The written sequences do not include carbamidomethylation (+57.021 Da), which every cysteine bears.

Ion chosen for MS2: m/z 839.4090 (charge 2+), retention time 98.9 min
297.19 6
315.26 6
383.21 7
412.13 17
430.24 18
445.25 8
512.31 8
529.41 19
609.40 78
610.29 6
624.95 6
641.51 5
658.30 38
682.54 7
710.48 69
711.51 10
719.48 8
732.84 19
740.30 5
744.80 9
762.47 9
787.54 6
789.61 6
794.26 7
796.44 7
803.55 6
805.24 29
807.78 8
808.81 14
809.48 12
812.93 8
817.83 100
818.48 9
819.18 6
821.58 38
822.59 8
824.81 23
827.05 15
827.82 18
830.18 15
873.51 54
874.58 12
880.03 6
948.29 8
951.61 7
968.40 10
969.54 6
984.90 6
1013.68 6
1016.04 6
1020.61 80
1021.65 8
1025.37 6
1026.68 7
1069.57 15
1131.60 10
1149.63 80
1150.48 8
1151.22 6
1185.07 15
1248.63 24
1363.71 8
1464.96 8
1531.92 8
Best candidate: [Carbamyl]-GITDVEFYTPEHVK
Conf.: 90%
Modifications: carbamylation on the N-terminus
Precursor error: -0.7 ppm
Explained intensity: 59%
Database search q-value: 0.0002
Residues the ladder does not order: H12-V13
Fragment matches:
* 383.21 = y3 +HVK
* 512.31 = y4 +E
* 609.40 = y5 +P
* 710.48 = y6 +T
* 873.51 = y7 +Y
* 1020.61 = y8 +F
* 1149.63 = y9 +E
* 1248.63 = y10 +V
* 624.95 = y10++
* 1363.71 = y11 +D
* 682.54 = y11++
* 732.84 = y12++ +T
* 789.61 = y13++ +I
* 315.26 = b3 +[Carbamyl]-GIT
* 430.24 = b4 +D
* 529.41 = b5 +V
* 658.30 = b6 +E
* 968.40 = b8 +FY
* 1069.57 = b9 +T
* 1531.92 = b13
* 1131.60 = y9-H2O
* 297.19 = b3-H2O
* 412.13 = b4-H2O
* 787.54 = b7-H2O
* 610.29 = y5 13C
* 711.51 = y6 13C
* 874.58 = y7 13C
* 969.54 = b8 13C
* 1021.65 = y8 13C
* 1150.48 = y9 13C

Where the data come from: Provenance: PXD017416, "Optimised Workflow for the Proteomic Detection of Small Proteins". Sample from Bacillus subtilis subsp. subtilis str. 168. Sample conditions: strain: 168 trp+; material: cells; extract: Lys-C digest; method: LTQ Orbitrap Elite, CID. These are CID spectra. Fragments were measured at unit resolution, so match them within 0.5 m/z.